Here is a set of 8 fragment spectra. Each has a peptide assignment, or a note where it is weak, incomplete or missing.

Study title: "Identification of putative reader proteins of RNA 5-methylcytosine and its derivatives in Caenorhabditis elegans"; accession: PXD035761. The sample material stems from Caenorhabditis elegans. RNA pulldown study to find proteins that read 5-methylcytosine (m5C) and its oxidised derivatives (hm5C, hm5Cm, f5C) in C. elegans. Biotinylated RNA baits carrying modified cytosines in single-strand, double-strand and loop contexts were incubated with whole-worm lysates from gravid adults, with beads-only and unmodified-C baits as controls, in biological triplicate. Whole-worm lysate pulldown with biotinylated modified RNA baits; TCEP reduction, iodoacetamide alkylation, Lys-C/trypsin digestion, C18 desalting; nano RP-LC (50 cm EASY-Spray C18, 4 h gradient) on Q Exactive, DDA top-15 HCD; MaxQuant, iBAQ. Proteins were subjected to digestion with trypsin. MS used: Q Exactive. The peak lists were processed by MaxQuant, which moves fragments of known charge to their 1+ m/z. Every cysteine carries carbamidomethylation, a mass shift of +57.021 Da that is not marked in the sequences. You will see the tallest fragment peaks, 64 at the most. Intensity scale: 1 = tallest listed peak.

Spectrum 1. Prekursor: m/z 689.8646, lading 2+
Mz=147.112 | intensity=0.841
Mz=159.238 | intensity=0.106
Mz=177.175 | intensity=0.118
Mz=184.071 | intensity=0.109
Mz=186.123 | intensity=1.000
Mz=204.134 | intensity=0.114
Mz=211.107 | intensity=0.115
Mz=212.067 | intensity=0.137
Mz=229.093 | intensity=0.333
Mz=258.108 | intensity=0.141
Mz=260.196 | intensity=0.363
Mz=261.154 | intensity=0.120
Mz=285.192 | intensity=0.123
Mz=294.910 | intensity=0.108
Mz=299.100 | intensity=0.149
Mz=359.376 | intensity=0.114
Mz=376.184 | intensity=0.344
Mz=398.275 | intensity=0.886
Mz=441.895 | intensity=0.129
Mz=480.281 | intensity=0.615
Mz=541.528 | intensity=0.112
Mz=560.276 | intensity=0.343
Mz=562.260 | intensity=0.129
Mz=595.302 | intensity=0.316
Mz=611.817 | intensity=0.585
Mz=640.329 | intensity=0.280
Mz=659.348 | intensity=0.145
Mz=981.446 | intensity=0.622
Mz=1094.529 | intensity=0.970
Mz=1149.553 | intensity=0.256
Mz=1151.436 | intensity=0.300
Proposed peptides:
* VGKLEQEN(+0.98)GYLK 0.98
Formula: C61H99N15O21
Bond coverage: 8 of 11
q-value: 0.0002
Taxon: Caenorhabditis elegans
Measured neutral mass: 1377.715 Da
Ion assignments: 147.112 (y1); 186.123 (int(GK)); 258.108 (int(EQ)); 260.196 (y2); 285.192 (b3); 398.275 (b4); 480.281 (y4); 595.302 (y5); 611.817 (y10²⁺); 640.329 (y11²⁺); 981.446 (y8); 1094.529 (y9)

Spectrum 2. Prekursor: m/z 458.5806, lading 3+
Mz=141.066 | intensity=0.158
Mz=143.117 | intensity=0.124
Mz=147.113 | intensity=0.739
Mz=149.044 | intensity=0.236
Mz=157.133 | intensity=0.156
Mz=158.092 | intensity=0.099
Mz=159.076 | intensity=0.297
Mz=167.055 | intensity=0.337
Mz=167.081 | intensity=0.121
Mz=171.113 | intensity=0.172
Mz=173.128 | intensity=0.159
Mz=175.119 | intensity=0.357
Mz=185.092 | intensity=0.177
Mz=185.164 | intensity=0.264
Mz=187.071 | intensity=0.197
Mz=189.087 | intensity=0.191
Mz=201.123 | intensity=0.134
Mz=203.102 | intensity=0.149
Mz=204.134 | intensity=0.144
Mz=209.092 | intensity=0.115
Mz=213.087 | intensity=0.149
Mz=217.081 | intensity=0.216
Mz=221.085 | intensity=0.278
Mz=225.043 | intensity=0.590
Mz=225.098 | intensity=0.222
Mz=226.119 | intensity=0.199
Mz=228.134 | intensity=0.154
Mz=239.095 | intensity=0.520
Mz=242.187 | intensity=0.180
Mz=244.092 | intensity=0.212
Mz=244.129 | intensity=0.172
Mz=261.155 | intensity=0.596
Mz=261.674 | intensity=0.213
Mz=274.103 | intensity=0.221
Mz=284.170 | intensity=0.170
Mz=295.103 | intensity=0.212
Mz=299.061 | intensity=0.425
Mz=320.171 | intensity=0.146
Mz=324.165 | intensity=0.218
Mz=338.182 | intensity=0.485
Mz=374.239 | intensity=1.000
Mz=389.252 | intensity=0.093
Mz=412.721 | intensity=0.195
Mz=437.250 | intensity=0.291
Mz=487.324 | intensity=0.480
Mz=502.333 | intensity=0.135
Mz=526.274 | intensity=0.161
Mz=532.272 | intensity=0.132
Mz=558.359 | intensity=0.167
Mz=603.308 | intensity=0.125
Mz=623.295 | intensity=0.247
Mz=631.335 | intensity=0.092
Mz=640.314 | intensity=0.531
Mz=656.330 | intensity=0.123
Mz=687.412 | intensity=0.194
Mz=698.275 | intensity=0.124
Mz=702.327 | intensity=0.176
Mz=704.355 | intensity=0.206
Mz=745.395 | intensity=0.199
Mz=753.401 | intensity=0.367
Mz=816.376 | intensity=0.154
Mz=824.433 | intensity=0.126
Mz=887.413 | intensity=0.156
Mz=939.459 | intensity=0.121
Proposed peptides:
* KLSEEDNAILNK 0.99
Formula: C58H100N16O22
Bond coverage: 7 of 11
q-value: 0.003
Taxon: Caenorhabditis elegans
Measured neutral mass: 1372.720 Da
Termini: one end was not made by the enzyme
Ion assignments: 147.113 (y1); 242.187 (b2); 244.129 (y2-NH3); 261.155 (y2); 374.239 (y3); 487.324 (y4); 558.359 (y5); 702.327 (b6); 816.376 (b7); 887.413 (b8)

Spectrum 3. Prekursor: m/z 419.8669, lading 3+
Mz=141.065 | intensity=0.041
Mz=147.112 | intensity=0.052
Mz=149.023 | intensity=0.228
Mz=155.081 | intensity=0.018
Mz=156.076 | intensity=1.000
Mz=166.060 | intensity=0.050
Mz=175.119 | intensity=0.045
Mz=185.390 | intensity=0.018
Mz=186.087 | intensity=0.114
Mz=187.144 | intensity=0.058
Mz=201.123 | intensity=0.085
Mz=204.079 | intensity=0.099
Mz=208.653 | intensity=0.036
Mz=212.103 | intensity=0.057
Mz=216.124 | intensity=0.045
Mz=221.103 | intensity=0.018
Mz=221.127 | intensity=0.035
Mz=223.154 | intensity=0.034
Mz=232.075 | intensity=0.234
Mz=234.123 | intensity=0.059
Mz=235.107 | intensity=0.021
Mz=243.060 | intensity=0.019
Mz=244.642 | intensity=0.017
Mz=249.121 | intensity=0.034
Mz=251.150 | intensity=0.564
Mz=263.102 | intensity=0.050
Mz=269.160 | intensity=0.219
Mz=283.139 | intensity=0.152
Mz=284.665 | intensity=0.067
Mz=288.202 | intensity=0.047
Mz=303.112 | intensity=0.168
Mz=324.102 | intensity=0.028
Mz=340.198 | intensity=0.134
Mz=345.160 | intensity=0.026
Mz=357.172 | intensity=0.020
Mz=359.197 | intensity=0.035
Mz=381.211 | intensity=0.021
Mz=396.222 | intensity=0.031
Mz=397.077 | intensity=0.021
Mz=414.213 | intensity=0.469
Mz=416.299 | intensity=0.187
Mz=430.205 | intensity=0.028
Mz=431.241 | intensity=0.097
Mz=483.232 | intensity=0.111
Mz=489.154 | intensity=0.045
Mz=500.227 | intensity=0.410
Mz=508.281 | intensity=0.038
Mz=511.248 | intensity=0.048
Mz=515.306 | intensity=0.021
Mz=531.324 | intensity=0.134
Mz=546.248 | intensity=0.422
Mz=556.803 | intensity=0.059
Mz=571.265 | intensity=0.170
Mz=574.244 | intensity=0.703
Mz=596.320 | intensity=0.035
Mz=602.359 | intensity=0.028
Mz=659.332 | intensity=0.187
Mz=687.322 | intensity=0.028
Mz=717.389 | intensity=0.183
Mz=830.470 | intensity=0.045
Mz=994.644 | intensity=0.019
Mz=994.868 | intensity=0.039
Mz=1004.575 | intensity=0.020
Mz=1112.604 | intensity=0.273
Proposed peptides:
* LHYCIACAIH 0.99
Formula: C55H84N16O14S2
Bond coverage: 8 of 9
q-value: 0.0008
Taxon: Caenorhabditis elegans
Measured neutral mass: 1256.579 Da
Termini: one end was not made by the enzyme
Ion assignments: 156.076 (y1); 204.079 (int(AC-CO)); 223.154 (a2); 232.075 (int(AC)); 251.150 (b2); 269.160 (y2); 303.112 (int(ACA)); 324.102 (int(YC)); 340.198 (y3); 345.160 (int(CIA)); 414.213 (b3); 500.227 (y4); 546.248 (a4); 571.265 (y5); 574.244 (b4); 659.332 (a5); 687.322 (b5)

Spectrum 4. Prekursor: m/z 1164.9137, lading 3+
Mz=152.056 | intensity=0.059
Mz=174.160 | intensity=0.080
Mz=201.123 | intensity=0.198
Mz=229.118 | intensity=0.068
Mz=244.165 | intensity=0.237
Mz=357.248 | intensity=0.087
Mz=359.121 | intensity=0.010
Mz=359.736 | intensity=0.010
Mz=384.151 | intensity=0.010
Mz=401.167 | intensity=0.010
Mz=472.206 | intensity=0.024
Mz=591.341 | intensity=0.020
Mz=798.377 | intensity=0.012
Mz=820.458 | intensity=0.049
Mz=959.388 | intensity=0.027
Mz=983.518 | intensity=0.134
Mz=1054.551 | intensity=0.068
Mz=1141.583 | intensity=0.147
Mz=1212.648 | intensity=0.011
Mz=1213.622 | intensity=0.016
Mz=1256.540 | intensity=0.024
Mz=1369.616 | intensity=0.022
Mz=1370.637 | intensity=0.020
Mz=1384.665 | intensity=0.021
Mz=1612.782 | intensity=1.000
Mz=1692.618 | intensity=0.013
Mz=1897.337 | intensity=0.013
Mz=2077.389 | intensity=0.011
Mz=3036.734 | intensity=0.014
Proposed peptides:
* DLVEKMGYSVVYGDTDSIM(+15.99)INTNSVDLVAAKK selected as M+1 0.40
* DLVEKM(+15.99)GYSVVYGDTDSIMINTNSVDLVAAKK selected as M+1 0.10
The peaks do not settle the modification site.
Measured neutral mass: 3491.719 Da (M+1 peak)
Ion assignments for the leading candidate: 201.123 (a2); 229.118 (b2); 1054.551 (y20²⁺); 1384.665 (b12)

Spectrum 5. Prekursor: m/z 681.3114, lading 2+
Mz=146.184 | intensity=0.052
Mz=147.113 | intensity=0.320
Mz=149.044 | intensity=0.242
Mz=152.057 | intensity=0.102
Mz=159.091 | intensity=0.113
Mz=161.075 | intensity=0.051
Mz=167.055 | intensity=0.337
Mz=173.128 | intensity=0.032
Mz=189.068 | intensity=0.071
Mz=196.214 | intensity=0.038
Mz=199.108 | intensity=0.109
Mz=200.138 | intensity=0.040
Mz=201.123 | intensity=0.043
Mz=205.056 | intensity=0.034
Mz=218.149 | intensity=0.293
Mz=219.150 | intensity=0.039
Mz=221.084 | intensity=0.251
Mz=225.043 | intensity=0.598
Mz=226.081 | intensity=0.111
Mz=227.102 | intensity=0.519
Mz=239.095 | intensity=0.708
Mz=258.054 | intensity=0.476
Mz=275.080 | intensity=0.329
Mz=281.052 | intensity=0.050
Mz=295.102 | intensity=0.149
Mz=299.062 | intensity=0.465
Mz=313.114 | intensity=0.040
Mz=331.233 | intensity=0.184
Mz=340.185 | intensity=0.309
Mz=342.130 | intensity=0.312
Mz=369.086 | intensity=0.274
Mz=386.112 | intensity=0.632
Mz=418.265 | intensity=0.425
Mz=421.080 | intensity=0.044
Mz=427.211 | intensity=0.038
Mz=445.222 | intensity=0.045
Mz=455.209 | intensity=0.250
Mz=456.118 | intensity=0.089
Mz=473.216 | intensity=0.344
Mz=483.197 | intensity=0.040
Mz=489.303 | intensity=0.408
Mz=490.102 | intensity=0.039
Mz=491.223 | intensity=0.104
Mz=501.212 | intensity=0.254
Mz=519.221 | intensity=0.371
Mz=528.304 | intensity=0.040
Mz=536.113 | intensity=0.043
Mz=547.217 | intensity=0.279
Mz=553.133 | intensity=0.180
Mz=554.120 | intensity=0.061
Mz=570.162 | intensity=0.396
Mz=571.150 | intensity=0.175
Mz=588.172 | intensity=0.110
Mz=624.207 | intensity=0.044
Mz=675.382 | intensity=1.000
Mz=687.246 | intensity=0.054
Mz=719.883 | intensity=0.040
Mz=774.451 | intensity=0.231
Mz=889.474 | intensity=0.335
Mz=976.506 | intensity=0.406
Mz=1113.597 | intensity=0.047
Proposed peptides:
* CNQ(-17.03)SDVWASLAK 0.65
* CN(-17.03)QSDVWASLAK 0.10
The peaks do not settle the modification site.
Measured neutral mass: 1360.608 Da
Ion assignments for the leading candidate: 147.113 (y1); 159.091 (imm. W); 200.138 (y2-H2O); 201.123 (y2-NH3); 218.149 (y2); 219.150 (y2 iso1); 226.081 (int(NQ(-17.03))); 258.054 (b2-NH3); 275.080 (b2); 295.102 (int(NQ(-17.03)S-H2O)); 313.114 (int(NQ(-17.03)S)); 331.233 (y3); 369.086 (b3-NH3); 386.112 (b3); 418.265 (y4); 456.118 (b4-NH3); 489.303 (y5); 570.162 (b5-H2O); 571.150 (b5-NH3); 588.172 (b5); 675.382 (y6); 774.451 (y7); 889.474 (y8); 976.506 (y9)

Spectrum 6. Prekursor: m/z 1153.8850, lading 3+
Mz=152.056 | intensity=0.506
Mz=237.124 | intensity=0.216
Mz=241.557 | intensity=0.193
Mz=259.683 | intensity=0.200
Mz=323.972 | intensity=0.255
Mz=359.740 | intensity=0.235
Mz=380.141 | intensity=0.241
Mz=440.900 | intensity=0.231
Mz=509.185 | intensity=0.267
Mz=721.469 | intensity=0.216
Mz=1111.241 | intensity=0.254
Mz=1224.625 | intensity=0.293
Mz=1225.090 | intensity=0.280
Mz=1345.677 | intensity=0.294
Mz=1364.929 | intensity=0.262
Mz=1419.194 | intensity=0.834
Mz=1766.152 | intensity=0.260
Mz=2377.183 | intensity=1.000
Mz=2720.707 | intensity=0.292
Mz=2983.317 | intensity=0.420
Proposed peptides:
* TYDEIFNQAAADNTSVYVGNIANLGEDEIRR selected as M+1 0.60
Measured neutral mass: 3458.633 Da (M+1 peak)
Ion assignments: 237.124 (a2); 380.141 (b3); 509.185 (b4); 1224.625 (y23²⁺); 1345.677 (y25²⁺); 1419.194 (y26²⁺); 2377.183 (y22)

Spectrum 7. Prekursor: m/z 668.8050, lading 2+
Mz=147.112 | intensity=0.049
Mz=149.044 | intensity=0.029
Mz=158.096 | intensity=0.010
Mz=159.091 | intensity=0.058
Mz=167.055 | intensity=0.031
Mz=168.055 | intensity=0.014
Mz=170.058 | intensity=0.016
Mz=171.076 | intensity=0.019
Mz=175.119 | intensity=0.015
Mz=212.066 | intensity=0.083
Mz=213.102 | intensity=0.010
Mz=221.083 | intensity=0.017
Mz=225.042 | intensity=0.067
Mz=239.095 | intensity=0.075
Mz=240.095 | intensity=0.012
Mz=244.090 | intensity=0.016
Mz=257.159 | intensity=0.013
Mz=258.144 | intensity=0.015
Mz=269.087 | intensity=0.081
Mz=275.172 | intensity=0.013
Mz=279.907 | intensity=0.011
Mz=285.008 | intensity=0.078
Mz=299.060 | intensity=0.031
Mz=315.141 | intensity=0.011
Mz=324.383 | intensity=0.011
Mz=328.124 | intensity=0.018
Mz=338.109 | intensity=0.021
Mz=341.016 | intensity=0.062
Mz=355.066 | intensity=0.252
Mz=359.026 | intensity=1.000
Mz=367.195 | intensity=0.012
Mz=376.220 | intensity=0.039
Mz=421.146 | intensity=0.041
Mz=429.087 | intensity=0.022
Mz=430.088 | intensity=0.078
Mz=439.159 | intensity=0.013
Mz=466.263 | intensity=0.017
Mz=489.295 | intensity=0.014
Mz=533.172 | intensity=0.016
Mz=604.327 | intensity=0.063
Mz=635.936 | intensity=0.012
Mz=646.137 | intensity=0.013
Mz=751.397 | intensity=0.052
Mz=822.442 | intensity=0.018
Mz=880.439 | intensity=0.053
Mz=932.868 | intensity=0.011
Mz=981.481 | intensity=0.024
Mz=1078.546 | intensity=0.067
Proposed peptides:
* N(-17.03)NGSTEFDLTQK 0.35
* NN(-17.03)GSTEFDLTQK 0.35
The peaks do not settle the modification site.
Measured neutral mass: 1335.595 Da
Ion assignments for the leading candidate: 147.112 (y1); 212.066 (b2); 257.159 (y2-H2O); 258.144 (y2-NH3); 269.087 (b3); 275.172 (y2); 338.109 (b4-H2O); 367.195 (y6-H2O²⁺); 376.220 (y3); 439.159 (b5-H2O); 489.295 (y4); 604.327 (y5); 751.397 (y6); 880.439 (y7); 981.481 (y8)

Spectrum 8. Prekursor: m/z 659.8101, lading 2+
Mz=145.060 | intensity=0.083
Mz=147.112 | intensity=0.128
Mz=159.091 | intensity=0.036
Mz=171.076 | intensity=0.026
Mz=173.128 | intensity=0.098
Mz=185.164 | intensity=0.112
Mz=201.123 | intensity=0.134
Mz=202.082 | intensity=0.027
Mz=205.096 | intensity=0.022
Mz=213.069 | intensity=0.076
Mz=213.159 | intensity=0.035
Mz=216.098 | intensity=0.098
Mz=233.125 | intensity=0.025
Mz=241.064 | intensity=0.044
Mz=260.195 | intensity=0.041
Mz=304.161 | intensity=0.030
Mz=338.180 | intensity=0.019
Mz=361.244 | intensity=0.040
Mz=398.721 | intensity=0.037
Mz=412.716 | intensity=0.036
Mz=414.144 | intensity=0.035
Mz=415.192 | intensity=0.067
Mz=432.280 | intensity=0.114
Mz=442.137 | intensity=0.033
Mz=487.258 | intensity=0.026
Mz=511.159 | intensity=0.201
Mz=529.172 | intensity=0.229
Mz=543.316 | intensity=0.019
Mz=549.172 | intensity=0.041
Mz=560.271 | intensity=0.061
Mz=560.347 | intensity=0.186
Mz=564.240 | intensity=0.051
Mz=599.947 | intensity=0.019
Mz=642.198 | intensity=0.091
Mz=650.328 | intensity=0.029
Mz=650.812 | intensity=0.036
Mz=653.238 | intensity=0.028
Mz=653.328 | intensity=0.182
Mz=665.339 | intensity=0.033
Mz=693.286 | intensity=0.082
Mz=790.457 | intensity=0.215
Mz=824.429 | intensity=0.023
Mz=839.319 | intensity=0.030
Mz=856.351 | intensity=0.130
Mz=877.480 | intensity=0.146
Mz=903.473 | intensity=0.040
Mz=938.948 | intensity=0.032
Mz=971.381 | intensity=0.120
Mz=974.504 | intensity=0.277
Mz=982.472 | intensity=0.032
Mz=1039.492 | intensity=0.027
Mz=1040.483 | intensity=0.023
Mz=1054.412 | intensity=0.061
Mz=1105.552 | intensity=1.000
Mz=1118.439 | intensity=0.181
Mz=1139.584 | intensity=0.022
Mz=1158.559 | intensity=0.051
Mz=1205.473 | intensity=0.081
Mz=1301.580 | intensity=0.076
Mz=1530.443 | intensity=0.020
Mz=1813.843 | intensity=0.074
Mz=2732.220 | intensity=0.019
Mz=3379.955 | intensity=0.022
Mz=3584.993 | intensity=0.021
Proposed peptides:
* CPSN(-17.03)SMVQATLK 0.75
Measured neutral mass: 1317.606 Da
Ion assignments: 147.112 (y1); 260.195 (y2); 361.244 (y3); 414.144 (a4); 432.280 (y4); 442.137 (b4); 511.159 (b5-H2O); 529.172 (b5); 543.316 (y5-NH3); 560.347 (y5); 642.198 (b6-H2O); 650.812 (precursor-H2O²⁺); 790.457 (y7); 877.480 (y8); 974.504 (y9)